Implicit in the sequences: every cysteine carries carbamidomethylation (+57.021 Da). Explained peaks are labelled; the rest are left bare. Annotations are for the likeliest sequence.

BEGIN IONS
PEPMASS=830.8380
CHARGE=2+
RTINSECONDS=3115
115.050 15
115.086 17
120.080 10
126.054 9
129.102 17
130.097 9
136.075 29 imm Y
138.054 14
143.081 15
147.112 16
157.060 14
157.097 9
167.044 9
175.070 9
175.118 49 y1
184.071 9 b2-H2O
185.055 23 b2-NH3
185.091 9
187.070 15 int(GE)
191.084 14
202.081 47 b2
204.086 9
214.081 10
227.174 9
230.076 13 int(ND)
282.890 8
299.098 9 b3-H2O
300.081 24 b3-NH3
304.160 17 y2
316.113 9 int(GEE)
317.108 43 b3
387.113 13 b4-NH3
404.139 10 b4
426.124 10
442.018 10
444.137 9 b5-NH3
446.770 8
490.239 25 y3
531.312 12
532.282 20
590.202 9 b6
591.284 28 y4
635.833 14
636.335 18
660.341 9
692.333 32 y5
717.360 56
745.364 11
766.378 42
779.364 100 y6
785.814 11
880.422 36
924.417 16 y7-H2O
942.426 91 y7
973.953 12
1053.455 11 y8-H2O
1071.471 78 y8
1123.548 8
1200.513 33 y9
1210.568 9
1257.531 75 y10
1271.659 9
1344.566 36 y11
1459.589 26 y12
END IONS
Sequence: SNDSGEEYSTTWER [0.99]
Modified residues: none | Chemical formula: C68H97N19O30 | Precursor error: -2.1 ppm | Bonds covered: 12 of 13 | From protein: Uncharacterized LOC115588455 (LOC115588455, A0A671TVD5) | Residues the ladder does not order: S1-N2

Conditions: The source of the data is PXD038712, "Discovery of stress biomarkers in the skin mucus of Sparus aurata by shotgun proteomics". The sample was sourced from Sparus aurata. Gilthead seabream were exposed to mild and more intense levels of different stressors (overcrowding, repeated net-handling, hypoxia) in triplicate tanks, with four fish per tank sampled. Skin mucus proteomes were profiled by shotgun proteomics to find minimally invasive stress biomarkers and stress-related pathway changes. Sample details: material: skin mucus; treatment: hypoxia. The digest was prepared with trypsin. The spectra were recorded on Q Exactive.